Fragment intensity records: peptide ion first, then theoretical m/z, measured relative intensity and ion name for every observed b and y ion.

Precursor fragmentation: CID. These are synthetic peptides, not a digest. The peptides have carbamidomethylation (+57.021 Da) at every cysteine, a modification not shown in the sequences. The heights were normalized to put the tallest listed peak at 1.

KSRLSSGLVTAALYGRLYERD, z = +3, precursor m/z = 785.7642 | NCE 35
MZ: 1033.573 | intensity: 1.000 | annotation: b19++; MZ: 992.529 | intensity: 0.942 | annotation: y18++; MZ: 763.902 | intensity: 0.842 | annotation: y13++; MZ: 714.367 | intensity: 0.599 | annotation: y12++; MZ: 695.336 | intensity: 0.560 | annotation: y5; MZ: 935.987 | intensity: 0.500 | annotation: y17++; MZ: 969.052 | intensity: 0.349 | annotation: b18++; MZ: 892.471 | intensity: 0.326 | annotation: y16++
MZ: 830.978 | intensity: 0.318 | annotation: b16++; MZ: 586.343 | intensity: 0.305 | annotation: b12++; MZ: 1114.095 | intensity: 0.244 | annotation: y20++; MZ: 848.954 | intensity: 0.215 | annotation: y15++; MZ: 642.885 | intensity: 0.207 | annotation: b13++; MZ: 928.557 | intensity: 0.205 | annotation: b9; MZ: 290.146 | intensity: 0.201 | annotation: y2; MZ: 724.417 | intensity: 0.167 | annotation: b14++
MZ: 582.252 | intensity: 0.164 | annotation: y4; MZ: 572.352 | intensity: 0.162 | annotation: b5; MZ: 628.325 | intensity: 0.137 | annotation: y10++; MZ: 536.265 | intensity: 0.135 | annotation: y8++; MZ: 663.844 | intensity: 0.133 | annotation: y11++; MZ: 550.825 | intensity: 0.132 | annotation: b11++; MZ: 515.306 | intensity: 0.114 | annotation: b10++; MZ: 829.489 | intensity: 0.113 | annotation: b8
MZ: 1171.679 | intensity: 0.106 | annotation: b12; MZ: 372.235 | intensity: 0.092 | annotation: b3; MZ: 485.319 | intensity: 0.091 | annotation: b4; MZ: 887.520 | intensity: 0.084 | annotation: b17++; MZ: 716.405 | intensity: 0.082 | annotation: b7; MZ: 1029.605 | intensity: 0.078 | annotation: b10; MZ: 464.782 | intensity: 0.073 | annotation: b9++; MZ: 426.222 | intensity: 0.069 | annotation: y6++
MZ: 454.733 | intensity: 0.065 | annotation: y7++; MZ: 908.458 | intensity: 0.064 | annotation: y7; MZ: 659.383 | intensity: 0.062 | annotation: b6; MZ: 415.248 | intensity: 0.059 | annotation: b8++; MZ: 592.807 | intensity: 0.058 | annotation: y9++; MZ: 1111.624 | intensity: 0.056 | annotation: b20++; MZ: 1100.642 | intensity: 0.055 | annotation: b11; MZ: 419.188 | intensity: 0.052 | annotation: y3
MZ: 1284.763 | intensity: 0.050 | annotation: b13; MZ: 1070.579 | intensity: 0.048 | annotation: y19++; MZ: 330.195 | intensity: 0.037 | annotation: b6++; MZ: 820.444 | intensity: 0.036 | annotation: y14++; MZ: 1504.848 | intensity: 0.017 | annotation: b15; MZ: 348.172 | intensity: 0.017 | annotation: y5++; MZ: 1184.606 | intensity: 0.015 | annotation: y9; MZ: 1255.643 | intensity: 0.015 | annotation: y10
MZ: 1326.680 | intensity: 0.014 | annotation: y11; MZ: 1447.827 | intensity: 0.011 | annotation: b14; MZ: 851.437 | intensity: 0.010 | annotation: y6; MZ: 1427.728 | intensity: 0.005 | annotation: y12; MZ: 243.163 | intensity: 0.005 | annotation: b4++; MZ: 1660.949 | intensity: 0.003 | annotation: b16

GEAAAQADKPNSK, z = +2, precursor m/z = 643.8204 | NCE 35
MZ: 573.336 | intensity: 1.000 | annotation: y5; MZ: 445.241 | intensity: 0.842 | annotation: y4; MZ: 550.788 | intensity: 0.803 | annotation: y11++; MZ: 714.305 | intensity: 0.665 | annotation: b8; MZ: 759.400 | intensity: 0.575 | annotation: y7; MZ: 887.458 | intensity: 0.516 | annotation: y8; MZ: 958.495 | intensity: 0.482 | annotation: y9; MZ: 688.362 | intensity: 0.382 | annotation: y6
MZ: 515.270 | intensity: 0.371 | annotation: y10++; MZ: 479.751 | intensity: 0.260 | annotation: y9++; MZ: 615.310 | intensity: 0.178 | annotation: y12++; MZ: 258.108 | intensity: 0.160 | annotation: b3; MZ: 1029.532 | intensity: 0.159 | annotation: y10; MZ: 842.400 | intensity: 0.151 | annotation: b9; MZ: 528.241 | intensity: 0.122 | annotation: b6; MZ: 599.278 | intensity: 0.095 | annotation: b7
MZ: 329.146 | intensity: 0.093 | annotation: b4; MZ: 1140.528 | intensity: 0.092 | annotation: b12; MZ: 400.183 | intensity: 0.065 | annotation: b5; MZ: 444.233 | intensity: 0.047 | annotation: y8++; MZ: 939.453 | intensity: 0.038 | annotation: b10; MZ: 234.145 | intensity: 0.028 | annotation: y2; MZ: 1053.496 | intensity: 0.019 | annotation: b11

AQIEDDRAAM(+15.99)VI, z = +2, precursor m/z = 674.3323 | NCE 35
MZ: 608.785 | intensity: 1.000 | annotation: b11++; MZ: 559.251 | intensity: 0.567 | annotation: b10++; MZ: 1117.494 | intensity: 0.280 | annotation: b10; MZ: 970.459 | intensity: 0.220 | annotation: b9; MZ: 1148.562 | intensity: 0.189 | annotation: y10; MZ: 1035.478 | intensity: 0.148 | annotation: y9; MZ: 378.206 | intensity: 0.137 | annotation: y3; MZ: 574.784 | intensity: 0.116 | annotation: y10++
MZ: 231.170 | intensity: 0.110 | annotation: y2; MZ: 906.435 | intensity: 0.088 | annotation: y8; MZ: 899.422 | intensity: 0.070 | annotation: b8; MZ: 791.408 | intensity: 0.060 | annotation: y7; MZ: 313.187 | intensity: 0.059 | annotation: b3; MZ: 828.385 | intensity: 0.054 | annotation: b7; MZ: 557.257 | intensity: 0.053 | annotation: b5; MZ: 200.103 | intensity: 0.046 | annotation: b2
MZ: 442.230 | intensity: 0.046 | annotation: b4; MZ: 449.243 | intensity: 0.043 | annotation: y4; MZ: 520.280 | intensity: 0.031 | annotation: y5; MZ: 1216.563 | intensity: 0.016 | annotation: b11; MZ: 450.215 | intensity: 0.012 | annotation: b8++; MZ: 485.733 | intensity: 0.011 | annotation: b9++; MZ: 518.242 | intensity: 0.008 | annotation: y9++; MZ: 396.208 | intensity: 0.006 | annotation: y7++
MZ: 453.721 | intensity: 0.005 | annotation: y8++

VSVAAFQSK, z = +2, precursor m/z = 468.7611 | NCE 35
MZ: 651.346 | intensity: 1.000 | annotation: y6; MZ: 750.414 | intensity: 0.744 | annotation: y7; MZ: 580.309 | intensity: 0.698 | annotation: y5; MZ: 509.272 | intensity: 0.521 | annotation: y4; MZ: 375.711 | intensity: 0.424 | annotation: y7++; MZ: 187.108 | intensity: 0.340 | annotation: b2; MZ: 357.213 | intensity: 0.219 | annotation: b4; MZ: 837.446 | intensity: 0.166 | annotation: y8
MZ: 428.250 | intensity: 0.128 | annotation: b5; MZ: 286.176 | intensity: 0.103 | annotation: b3; MZ: 362.203 | intensity: 0.093 | annotation: y3; MZ: 234.145 | intensity: 0.066 | annotation: y2; MZ: 703.377 | intensity: 0.043 | annotation: b7; MZ: 575.319 | intensity: 0.042 | annotation: b6; MZ: 419.227 | intensity: 0.033 | annotation: y8++; MZ: 790.409 | intensity: 0.021 | annotation: b8
MZ: 147.113 | intensity: 0.013 | annotation: y1; MZ: 326.177 | intensity: 0.005 | annotation: y6++; MZ: 255.140 | intensity: 0.003 | annotation: y4++

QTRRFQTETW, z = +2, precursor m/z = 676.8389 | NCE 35
MZ: 524.270 | intensity: 1.000 | annotation: b8++; MZ: 574.794 | intensity: 0.990 | annotation: b9++; MZ: 306.145 | intensity: 0.222 | annotation: y2; MZ: 562.286 | intensity: 0.213 | annotation: y8++; MZ: 459.749 | intensity: 0.117 | annotation: b7++; MZ: 967.463 | intensity: 0.089 | annotation: y7; MZ: 612.810 | intensity: 0.081 | annotation: y9++; MZ: 542.316 | intensity: 0.072 | annotation: b4
MZ: 536.235 | intensity: 0.054 | annotation: y4; MZ: 205.097 | intensity: 0.054 | annotation: y1; MZ: 484.235 | intensity: 0.052 | annotation: y7++; MZ: 386.215 | intensity: 0.046 | annotation: b3; MZ: 409.225 | intensity: 0.040 | annotation: b6++; MZ: 345.196 | intensity: 0.030 | annotation: b5++; MZ: 811.362 | intensity: 0.028 | annotation: y6; MZ: 664.294 | intensity: 0.025 | annotation: y5
MZ: 689.384 | intensity: 0.025 | annotation: b5; MZ: 435.187 | intensity: 0.014 | annotation: y3; MZ: 817.443 | intensity: 0.013 | annotation: b6; MZ: 230.114 | intensity: 0.011 | annotation: b2; MZ: 1123.564 | intensity: 0.006 | annotation: y8; MZ: 1047.533 | intensity: 0.005 | annotation: b8; MZ: 918.490 | intensity: 0.005 | annotation: b7; MZ: 1148.581 | intensity: 0.005 | annotation: b9

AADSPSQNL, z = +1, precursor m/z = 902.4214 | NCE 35
MZ: 558.288 | intensity: 1.000 | annotation: y5; MZ: 771.327 | intensity: 0.349 | annotation: b8; MZ: 645.320 | intensity: 0.304 | annotation: y6; MZ: 657.284 | intensity: 0.292 | annotation: b7; MZ: 760.347 | intensity: 0.102 | annotation: y7; MZ: 529.225 | intensity: 0.030 | annotation: b6; MZ: 461.235 | intensity: 0.027 | annotation: y4; MZ: 374.203 | intensity: 0.021 | annotation: y3
MZ: 442.193 | intensity: 0.018 | annotation: b5; MZ: 831.384 | intensity: 0.018 | annotation: y8; MZ: 345.140 | intensity: 0.012 | annotation: b4

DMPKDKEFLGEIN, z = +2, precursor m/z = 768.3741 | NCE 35
MZ: 702.347 | intensity: 1.000 | annotation: b12++; MZ: 645.340 | intensity: 0.740 | annotation: y11++; MZ: 710.861 | intensity: 0.712 | annotation: y12++; MZ: 645.805 | intensity: 0.623 | annotation: b11++; MZ: 1104.539 | intensity: 0.283 | annotation: b9; MZ: 692.361 | intensity: 0.147 | annotation: y6; MZ: 715.344 | intensity: 0.118 | annotation: b6; MZ: 1064.526 | intensity: 0.117 | annotation: y9
MZ: 1290.604 | intensity: 0.113 | annotation: b11; MZ: 991.455 | intensity: 0.103 | annotation: b8; MZ: 844.387 | intensity: 0.095 | annotation: b7; MZ: 949.499 | intensity: 0.092 | annotation: y8; MZ: 1289.674 | intensity: 0.091 | annotation: y11; MZ: 587.249 | intensity: 0.089 | annotation: b5; MZ: 596.814 | intensity: 0.073 | annotation: y10++; MZ: 1161.561 | intensity: 0.063 | annotation: b10
MZ: 247.075 | intensity: 0.047 | annotation: b2; MZ: 545.293 | intensity: 0.044 | annotation: y5; MZ: 1192.621 | intensity: 0.041 | annotation: y10; MZ: 552.773 | intensity: 0.032 | annotation: b9++; MZ: 432.209 | intensity: 0.031 | annotation: y4; MZ: 821.404 | intensity: 0.027 | annotation: y7; MZ: 246.145 | intensity: 0.027 | annotation: y2; MZ: 472.222 | intensity: 0.025 | annotation: b4
MZ: 358.176 | intensity: 0.019 | annotation: b6++; MZ: 532.767 | intensity: 0.017 | annotation: y9++; MZ: 375.187 | intensity: 0.017 | annotation: y3; MZ: 344.127 | intensity: 0.013 | annotation: b3; MZ: 475.253 | intensity: 0.010 | annotation: y8++; MZ: 496.231 | intensity: 0.009 | annotation: b8++; MZ: 1403.688 | intensity: 0.004 | annotation: b12; MZ: 1420.714 | intensity: 0.001 | annotation: y12

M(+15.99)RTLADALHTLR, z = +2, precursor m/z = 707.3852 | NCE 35
MZ: 710.431 | intensity: 1.000 | annotation: y6; MZ: 1110.627 | intensity: 0.475 | annotation: y10; MZ: 620.329 | intensity: 0.435 | annotation: b11++; MZ: 526.310 | intensity: 0.414 | annotation: y4; MZ: 1239.651 | intensity: 0.352 | annotation: b11; MZ: 639.394 | intensity: 0.293 | annotation: y5; MZ: 633.867 | intensity: 0.293 | annotation: y11++; MZ: 518.276 | intensity: 0.259 | annotation: b4
MZ: 896.495 | intensity: 0.213 | annotation: y8; MZ: 825.458 | intensity: 0.209 | annotation: y7; MZ: 589.313 | intensity: 0.183 | annotation: b5; MZ: 888.461 | intensity: 0.182 | annotation: b8; MZ: 405.191 | intensity: 0.176 | annotation: b3; MZ: 1009.579 | intensity: 0.171 | annotation: y9; MZ: 304.144 | intensity: 0.164 | annotation: b2; MZ: 1025.520 | intensity: 0.164 | annotation: b9
MZ: 389.251 | intensity: 0.152 | annotation: y3; MZ: 288.203 | intensity: 0.116 | annotation: y2; MZ: 1266.728 | intensity: 0.102 | annotation: y11; MZ: 513.263 | intensity: 0.101 | annotation: b9++; MZ: 505.293 | intensity: 0.078 | annotation: y9++; MZ: 388.192 | intensity: 0.075 | annotation: b7++; MZ: 775.377 | intensity: 0.073 | annotation: b7; MZ: 413.233 | intensity: 0.073 | annotation: y7++
MZ: 1126.567 | intensity: 0.061 | annotation: b10; MZ: 444.734 | intensity: 0.050 | annotation: b8++

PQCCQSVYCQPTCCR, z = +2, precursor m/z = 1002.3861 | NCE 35
MZ: 1144.433 | intensity: 1.000 | annotation: y8; MZ: 693.281 | intensity: 0.991 | annotation: y5; MZ: 981.370 | intensity: 0.453 | annotation: y7; MZ: 1311.491 | intensity: 0.277 | annotation: b10; MZ: 1330.534 | intensity: 0.263 | annotation: y10; MZ: 1243.502 | intensity: 0.200 | annotation: y9; MZ: 821.339 | intensity: 0.199 | annotation: y6; MZ: 674.238 | intensity: 0.165 | annotation: b5
MZ: 860.339 | intensity: 0.146 | annotation: b7; MZ: 1778.654 | intensity: 0.112 | annotation: y13; MZ: 1458.592 | intensity: 0.078 | annotation: y11; MZ: 386.149 | intensity: 0.077 | annotation: b3; MZ: 1618.623 | intensity: 0.071 | annotation: y12; MZ: 495.180 | intensity: 0.064 | annotation: y3; MZ: 1183.433 | intensity: 0.061 | annotation: b9; MZ: 1023.402 | intensity: 0.059 | annotation: b8
MZ: 761.271 | intensity: 0.058 | annotation: b6; MZ: 889.830 | intensity: 0.048 | annotation: y13++; MZ: 596.228 | intensity: 0.040 | annotation: y4; MZ: 1509.592 | intensity: 0.032 | annotation: b12; MZ: 1408.544 | intensity: 0.028 | annotation: b11; MZ: 546.180 | intensity: 0.023 | annotation: b4; MZ: 1829.653 | intensity: 0.020 | annotation: b14; MZ: 335.150 | intensity: 0.014 | annotation: y2
MZ: 1669.623 | intensity: 0.013 | annotation: b13; MZ: 809.815 | intensity: 0.006 | annotation: y12++; MZ: 953.860 | intensity: 0.005 | annotation: y14++; MZ: 491.189 | intensity: 0.003 | annotation: y7++; MZ: 572.720 | intensity: 0.001 | annotation: y8++; MZ: 665.771 | intensity: 0.001 | annotation: y10++; MZ: 622.254 | intensity: 0.001 | annotation: y9++

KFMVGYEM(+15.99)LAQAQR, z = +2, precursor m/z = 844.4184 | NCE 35
MZ: 1182.557 | intensity: 1.000 | annotation: y10; MZ: 1281.626 | intensity: 0.385 | annotation: y11; MZ: 962.472 | intensity: 0.364 | annotation: y8; MZ: 573.310 | intensity: 0.298 | annotation: y5; MZ: 502.273 | intensity: 0.277 | annotation: y4; MZ: 506.280 | intensity: 0.247 | annotation: b4; MZ: 1412.666 | intensity: 0.247 | annotation: y12; MZ: 1125.536 | intensity: 0.245 | annotation: y9
MZ: 726.364 | intensity: 0.201 | annotation: b6; MZ: 833.430 | intensity: 0.192 | annotation: y7; MZ: 374.215 | intensity: 0.192 | annotation: y3; MZ: 1186.563 | intensity: 0.188 | annotation: b10; MZ: 780.371 | intensity: 0.188 | annotation: y13++; MZ: 686.394 | intensity: 0.181 | annotation: y6; MZ: 1314.622 | intensity: 0.136 | annotation: b11; MZ: 1115.526 | intensity: 0.124 | annotation: b9
MZ: 563.271 | intensity: 0.102 | annotation: y9++; MZ: 563.301 | intensity: 0.102 | annotation: b5; MZ: 855.407 | intensity: 0.099 | annotation: b7; MZ: 1559.734 | intensity: 0.095 | annotation: y13; MZ: 1513.718 | intensity: 0.093 | annotation: b13; MZ: 641.316 | intensity: 0.076 | annotation: y11++; MZ: 1002.442 | intensity: 0.075 | annotation: b8; MZ: 1385.659 | intensity: 0.067 | annotation: b12
MZ: 407.211 | intensity: 0.056 | annotation: b3; MZ: 706.837 | intensity: 0.051 | annotation: y12++; MZ: 276.171 | intensity: 0.048 | annotation: b2; MZ: 303.178 | intensity: 0.047 | annotation: y2; MZ: 757.363 | intensity: 0.017 | annotation: b13++; MZ: 591.782 | intensity: 0.011 | annotation: y10++; MZ: 417.219 | intensity: 0.011 | annotation: y7++; MZ: 693.333 | intensity: 0.008 | annotation: b12++
MZ: 558.267 | intensity: 0.008 | annotation: b9++; MZ: 501.725 | intensity: 0.008 | annotation: b8++; MZ: 428.207 | intensity: 0.003 | annotation: b7++

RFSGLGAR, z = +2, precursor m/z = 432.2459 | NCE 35
MZ: 689.373 | intensity: 1.000 | annotation: b7; MZ: 707.383 | intensity: 0.925 | annotation: y7; MZ: 175.119 | intensity: 0.636 | annotation: y1; MZ: 560.315 | intensity: 0.613 | annotation: y6; MZ: 561.314 | intensity: 0.593 | annotation: b5; MZ: 618.336 | intensity: 0.473 | annotation: b6; MZ: 416.262 | intensity: 0.151 | annotation: y4; MZ: 473.283 | intensity: 0.143 | annotation: y5
MZ: 448.230 | intensity: 0.110 | annotation: b4; MZ: 391.209 | intensity: 0.089 | annotation: b3; MZ: 303.178 | intensity: 0.073 | annotation: y3; MZ: 304.177 | intensity: 0.067 | annotation: b2; MZ: 345.190 | intensity: 0.043 | annotation: b7++; MZ: 309.672 | intensity: 0.037 | annotation: b6++; MZ: 246.156 | intensity: 0.036 | annotation: y2; MZ: 354.195 | intensity: 0.030 | annotation: y7++
MZ: 281.161 | intensity: 0.013 | annotation: b5++; MZ: 237.145 | intensity: 0.009 | annotation: y5++; MZ: 280.661 | intensity: 0.007 | annotation: y6++

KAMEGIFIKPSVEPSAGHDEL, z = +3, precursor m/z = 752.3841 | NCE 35
MZ: 890.480 | intensity: 1.000 | annotation: b8; MZ: 825.374 | intensity: 0.981 | annotation: y8; MZ: 619.288 | intensity: 0.749 | annotation: y12++; MZ: 1064.025 | intensity: 0.689 | annotation: y20++; MZ: 1237.570 | intensity: 0.570 | annotation: y12; MZ: 1018.575 | intensity: 0.469 | annotation: b9; MZ: 715.889 | intensity: 0.454 | annotation: b13++; MZ: 630.328 | intensity: 0.405 | annotation: b6
MZ: 1028.506 | intensity: 0.382 | annotation: y19++; MZ: 898.465 | intensity: 0.328 | annotation: y17++; MZ: 940.490 | intensity: 0.324 | annotation: b18++; MZ: 998.004 | intensity: 0.281 | annotation: b19++; MZ: 683.336 | intensity: 0.234 | annotation: y13++; MZ: 413.190 | intensity: 0.207 | annotation: y8++; MZ: 777.396 | intensity: 0.203 | annotation: b7; MZ: 871.961 | intensity: 0.189 | annotation: b17++
MZ: 962.986 | intensity: 0.176 | annotation: y18++; MZ: 813.412 | intensity: 0.175 | annotation: y15++; MZ: 954.416 | intensity: 0.171 | annotation: y9; MZ: 570.252 | intensity: 0.122 | annotation: y5; MZ: 1140.517 | intensity: 0.091 | annotation: y11; MZ: 651.368 | intensity: 0.090 | annotation: b12++; MZ: 513.230 | intensity: 0.088 | annotation: y4; MZ: 1053.485 | intensity: 0.075 | annotation: y10
MZ: 843.450 | intensity: 0.074 | annotation: b16++; MZ: 641.289 | intensity: 0.074 | annotation: y6; MZ: 558.318 | intensity: 0.067 | annotation: b10++; MZ: 460.222 | intensity: 0.063 | annotation: b4; MZ: 728.321 | intensity: 0.060 | annotation: y7; MZ: 1365.664 | intensity: 0.050 | annotation: y13; MZ: 1062.525 | intensity: 0.042 | annotation: b20++; MZ: 601.834 | intensity: 0.038 | annotation: b11++
MZ: 869.954 | intensity: 0.036 | annotation: y16++; MZ: 331.180 | intensity: 0.028 | annotation: b3; MZ: 739.878 | intensity: 0.028 | annotation: y14++; MZ: 517.244 | intensity: 0.026 | annotation: b5; MZ: 376.171 | intensity: 0.022 | annotation: y3; MZ: 261.145 | intensity: 0.022 | annotation: y2; MZ: 389.202 | intensity: 0.021 | annotation: b7++; MZ: 1430.771 | intensity: 0.021 | annotation: b13
MZ: 764.416 | intensity: 0.014 | annotation: b14++; MZ: 527.246 | intensity: 0.010 | annotation: y10++; MZ: 1301.729 | intensity: 0.010 | annotation: b12; MZ: 1625.817 | intensity: 0.009 | annotation: y15; MZ: 1115.628 | intensity: 0.007 | annotation: b10; MZ: 445.744 | intensity: 0.007 | annotation: b8++; MZ: 1202.660 | intensity: 0.007 | annotation: b11; MZ: 285.630 | intensity: 0.005 | annotation: y5++
MZ: 509.791 | intensity: 0.004 | annotation: b9++; MZ: 1478.749 | intensity: 0.004 | annotation: y14; MZ: 321.148 | intensity: 0.002 | annotation: y6++; MZ: 1742.915 | intensity: 0.001 | annotation: b17; MZ: 1795.922 | intensity: 0.001 | annotation: y17; MZ: 1614.856 | intensity: 0.001 | annotation: b15; MZ: 257.119 | intensity: 0.001 | annotation: y4++

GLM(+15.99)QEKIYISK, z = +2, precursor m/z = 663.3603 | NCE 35
MZ: 578.308 | intensity: 1.000 | annotation: y9++; MZ: 1092.576 | intensity: 0.513 | annotation: b9; MZ: 510.292 | intensity: 0.460 | annotation: y4; MZ: 623.376 | intensity: 0.453 | annotation: y5; MZ: 751.471 | intensity: 0.385 | annotation: y6; MZ: 234.145 | intensity: 0.366 | annotation: y2; MZ: 1008.572 | intensity: 0.292 | annotation: y8; MZ: 816.428 | intensity: 0.276 | annotation: b7
MZ: 979.492 | intensity: 0.248 | annotation: b8; MZ: 880.514 | intensity: 0.229 | annotation: y7; MZ: 347.229 | intensity: 0.183 | annotation: y3; MZ: 575.249 | intensity: 0.173 | annotation: b5; MZ: 546.792 | intensity: 0.162 | annotation: b9++; MZ: 1179.608 | intensity: 0.129 | annotation: b10; MZ: 634.850 | intensity: 0.088 | annotation: y10++; MZ: 318.148 | intensity: 0.063 | annotation: b3
MZ: 1155.608 | intensity: 0.056 | annotation: y9; MZ: 703.344 | intensity: 0.047 | annotation: b6; MZ: 590.308 | intensity: 0.045 | annotation: b10++; MZ: 504.790 | intensity: 0.031 | annotation: y8++; MZ: 446.207 | intensity: 0.030 | annotation: b4; MZ: 490.250 | intensity: 0.028 | annotation: b8++; MZ: 408.718 | intensity: 0.006 | annotation: b7++; MZ: 440.761 | intensity: 0.004 | annotation: y7++
MZ: 312.192 | intensity: 0.003 | annotation: y5++; MZ: 376.239 | intensity: 0.002 | annotation: y6++; MZ: 352.176 | intensity: 0.001 | annotation: b6++

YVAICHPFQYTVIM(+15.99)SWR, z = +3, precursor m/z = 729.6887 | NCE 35
MZ: 962.964 | intensity: 1.000 | annotation: y15++; MZ: 708.350 | intensity: 0.395 | annotation: y5; MZ: 690.824 | intensity: 0.167 | annotation: b11++; MZ: 927.445 | intensity: 0.137 | annotation: y14++; MZ: 870.418 | intensity: 0.136 | annotation: b14++; MZ: 870.903 | intensity: 0.136 | annotation: y13++; MZ: 595.266 | intensity: 0.127 | annotation: y4; MZ: 607.291 | intensity: 0.088 | annotation: b5
MZ: 640.300 | intensity: 0.083 | annotation: b10++; MZ: 807.418 | intensity: 0.082 | annotation: y6; MZ: 558.768 | intensity: 0.080 | annotation: b9++; MZ: 263.139 | intensity: 0.080 | annotation: b2; MZ: 448.230 | intensity: 0.074 | annotation: y3; MZ: 908.466 | intensity: 0.071 | annotation: y7; MZ: 600.298 | intensity: 0.061 | annotation: y9++; MZ: 796.900 | intensity: 0.050 | annotation: b13++
MZ: 354.679 | intensity: 0.044 | annotation: y5++; MZ: 1071.529 | intensity: 0.044 | annotation: y8; MZ: 334.176 | intensity: 0.030 | annotation: b3; MZ: 361.198 | intensity: 0.027 | annotation: y2; MZ: 1116.530 | intensity: 0.027 | annotation: b9; MZ: 740.358 | intensity: 0.026 | annotation: b12++; MZ: 1006.974 | intensity: 0.026 | annotation: b16++; MZ: 1012.498 | intensity: 0.026 | annotation: y16++
MZ: 722.358 | intensity: 0.024 | annotation: y11++; MZ: 536.268 | intensity: 0.023 | annotation: y8++; MZ: 1199.588 | intensity: 0.022 | annotation: y9; MZ: 404.213 | intensity: 0.018 | annotation: y6++; MZ: 447.260 | intensity: 0.016 | annotation: b4; MZ: 790.888 | intensity: 0.015 | annotation: y12++; MZ: 298.136 | intensity: 0.014 | annotation: y4++; MZ: 988.471 | intensity: 0.013 | annotation: b8
MZ: 744.350 | intensity: 0.013 | annotation: b6; MZ: 1380.641 | intensity: 0.012 | annotation: b11; MZ: 913.934 | intensity: 0.011 | annotation: b15++; MZ: 1479.709 | intensity: 0.009 | annotation: b12; MZ: 1279.593 | intensity: 0.004 | annotation: b10; MZ: 421.205 | intensity: 0.004 | annotation: b7++; MZ: 224.619 | intensity: 0.002 | annotation: y3++; MZ: 1592.793 | intensity: 0.002 | annotation: b13
MZ: 1443.709 | intensity: 0.001 | annotation: y11